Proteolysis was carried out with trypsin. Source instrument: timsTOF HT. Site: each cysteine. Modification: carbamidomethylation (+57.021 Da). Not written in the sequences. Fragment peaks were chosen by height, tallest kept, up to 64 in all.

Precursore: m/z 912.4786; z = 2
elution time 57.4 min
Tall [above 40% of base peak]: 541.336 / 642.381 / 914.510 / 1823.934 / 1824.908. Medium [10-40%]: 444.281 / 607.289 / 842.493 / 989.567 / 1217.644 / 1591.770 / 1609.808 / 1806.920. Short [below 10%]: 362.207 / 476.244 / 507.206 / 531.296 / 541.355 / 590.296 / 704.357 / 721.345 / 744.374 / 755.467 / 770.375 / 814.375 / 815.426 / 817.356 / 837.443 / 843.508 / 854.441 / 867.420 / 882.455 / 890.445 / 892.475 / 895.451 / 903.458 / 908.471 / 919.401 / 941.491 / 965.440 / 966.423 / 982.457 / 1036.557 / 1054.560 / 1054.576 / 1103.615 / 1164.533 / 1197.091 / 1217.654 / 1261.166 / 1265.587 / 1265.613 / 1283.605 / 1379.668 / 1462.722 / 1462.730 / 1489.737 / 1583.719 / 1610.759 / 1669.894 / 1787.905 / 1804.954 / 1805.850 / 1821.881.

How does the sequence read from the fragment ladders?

The neutral mass calculated from the precursor m/z 912.4786 and charge 2+ is 1822.943 Da.

y ions: C-terminus first, starting mass water plus a proton (19.018):
y 444.281: +425.263 = residues left unassigned
y 541.336: +97.055 = P
y 642.381: +101.045 = T
y 755.467: +113.086 = L/I
y 842.493: +87.026 = S
y 989.567: +147.074 = F
y 1103.615: +114.048 = N
y 1217.654: +114.039 = N
y 1462.730: +245.076 = a gap that may be M + N (this step gives no order)
y 1609.808: +147.078 = F
Final y -> MH+: 214.14 = a gap that may be L/I + T (this step gives no order)

b-ion series, N-terminus onward, starting at 1.007 (a proton):
b 362.207: +361.200 = residues left unassigned
b 476.244: +114.037 = N
b 607.289: +131.045 = M
b 721.345: +114.056 = N
b 982.457: +261.112 = a gap that may be F + N (this step gives no order)
b 1283.605: +301.148 = residues left unassigned

Result: [214.14 Da]FNMNNFSLTP[425.263 Da], incomplete where a mass is shown. Read L as L or I.

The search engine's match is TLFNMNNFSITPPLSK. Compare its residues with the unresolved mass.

The gap of 214.14 is TL, calculated 214.132.
The gap of 425.263 is PLSK, calculated 425.264.
Its calculated mass is 1822.929 Da, and the precursor gives 1822.943.

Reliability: 99%
Peak labels: y4 (444.281), y5 (541.336), y6 (642.381), y7 (755.467), y8 (842.493), y9 (989.567), y10 (1103.615), y11 (1217.654), y13 (1462.730), y14 (1609.808), b3 (362.207), b4 (476.244), b5 (607.289), b6 (721.345), b8 (982.457), b11 (1283.605), y14-H2O (1591.770), b7-H2O (817.356), b10-H2O (1164.533), b11-H2O (1265.587), parent-H2O(2+) (903.458), parent (1823.934), int(FNMN) (507.206)